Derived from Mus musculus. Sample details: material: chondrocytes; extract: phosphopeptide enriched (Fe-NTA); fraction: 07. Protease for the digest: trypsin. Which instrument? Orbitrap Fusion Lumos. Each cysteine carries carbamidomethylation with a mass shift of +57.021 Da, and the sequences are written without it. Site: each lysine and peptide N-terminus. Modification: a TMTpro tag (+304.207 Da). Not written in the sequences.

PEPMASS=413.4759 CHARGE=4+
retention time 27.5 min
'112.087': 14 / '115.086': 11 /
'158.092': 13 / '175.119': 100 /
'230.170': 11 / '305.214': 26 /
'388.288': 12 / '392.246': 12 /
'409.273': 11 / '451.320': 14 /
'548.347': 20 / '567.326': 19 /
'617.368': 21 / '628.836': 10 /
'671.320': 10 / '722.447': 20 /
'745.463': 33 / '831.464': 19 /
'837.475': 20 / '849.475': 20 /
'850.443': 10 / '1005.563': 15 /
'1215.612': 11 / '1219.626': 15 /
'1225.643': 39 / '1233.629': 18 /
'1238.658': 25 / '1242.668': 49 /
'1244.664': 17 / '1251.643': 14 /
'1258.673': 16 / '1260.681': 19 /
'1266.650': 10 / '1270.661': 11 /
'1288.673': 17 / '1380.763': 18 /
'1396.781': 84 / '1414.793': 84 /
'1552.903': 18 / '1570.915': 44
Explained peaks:
y1 +R 175.119
y3 +KD 722.447
y4 +D 837.475
b1 +S 392.246
b2 +R 548.347
y1-NH3 158.092
y6-H3PO4 1005.563
b3-H3PO4 617.368
b5-H3PO4 831.464
immonium R-NH3 112.087
cleaved tag 305.214
Plausible peptides:
#1 SRS[+79.9663]VDKDR, firm, 99%
Mods: phosphorylation on S3
Molecular formula: C53[13C]14H118N17[15N]4O24P
Error: -0.1 ppm
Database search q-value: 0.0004
Source protein: Arginine/serine-rich protein PNISR (Pnisr, A2AJT4)
Species: Mus musculus
Order not fixed by the main ion series: S3-V4, K6-D7